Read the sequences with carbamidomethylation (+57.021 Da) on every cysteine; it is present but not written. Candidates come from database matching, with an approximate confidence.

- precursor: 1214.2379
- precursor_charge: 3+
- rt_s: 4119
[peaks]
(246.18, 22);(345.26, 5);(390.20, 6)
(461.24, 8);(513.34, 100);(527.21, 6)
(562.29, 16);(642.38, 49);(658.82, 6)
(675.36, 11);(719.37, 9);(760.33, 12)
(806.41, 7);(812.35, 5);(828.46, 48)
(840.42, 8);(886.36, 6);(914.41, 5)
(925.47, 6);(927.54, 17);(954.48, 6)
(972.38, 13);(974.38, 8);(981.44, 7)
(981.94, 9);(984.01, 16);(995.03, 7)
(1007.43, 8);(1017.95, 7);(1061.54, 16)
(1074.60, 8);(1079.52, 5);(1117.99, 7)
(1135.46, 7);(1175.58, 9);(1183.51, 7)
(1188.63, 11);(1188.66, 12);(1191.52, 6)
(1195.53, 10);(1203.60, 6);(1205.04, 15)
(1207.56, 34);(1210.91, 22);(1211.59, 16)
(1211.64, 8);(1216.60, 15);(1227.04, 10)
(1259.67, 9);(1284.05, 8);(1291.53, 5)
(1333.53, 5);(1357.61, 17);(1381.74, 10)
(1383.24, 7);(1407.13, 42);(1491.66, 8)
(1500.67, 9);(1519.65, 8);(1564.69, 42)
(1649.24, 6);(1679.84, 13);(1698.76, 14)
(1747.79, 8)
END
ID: HAM[+15.9949]QSGEGASYGVDINTGGIADSFANFVWEPAVVK
Conf.: very strong, 99%
Calculated mass: 3639.6940 Da; Bond coverage: 17 of 34; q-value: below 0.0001; Protein: T-complex protein 1 subunit eta (CCT7, Q9SF16); Protein positions: 471-505; Organism: Arabidopsis thaliana; Neutral mass: 3639.692 Da
Identified fragments: 246.18: y2, 345.26: y3, 513.34: y5, 642.38: y6, 828.46: y7, 927.54: y8, 1074.60: y9, 1188.63: y10, 1259.67: y11, 1679.84: y15, 840.42: y15++, 925.47: y17++, 1061.54: y20++, 1175.58: y22++, 972.38: b10, 1135.46: b11, 1291.53: b13, 1519.65: b15, 760.33: b15++, 981.44: b20++, 1117.99: b23++, 1191.52: b24++, 1227.04: b25++, 1284.05: b26++, 1357.61: b27++, 1407.13: b28++, 1564.69: b30++, 1747.79: b34++, 1216.60: y23-NH3++, 1491.66: b29-NH3++, 981.94: b20++ 13C

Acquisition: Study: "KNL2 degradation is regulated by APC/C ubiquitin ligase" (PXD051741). The sample analysed here came from Arabidopsis thaliana. Sample conditions: extract: IgG bead affinity purification, in-gel tryptic digest. Protein cleavage by trypsin. Instrument = maXis.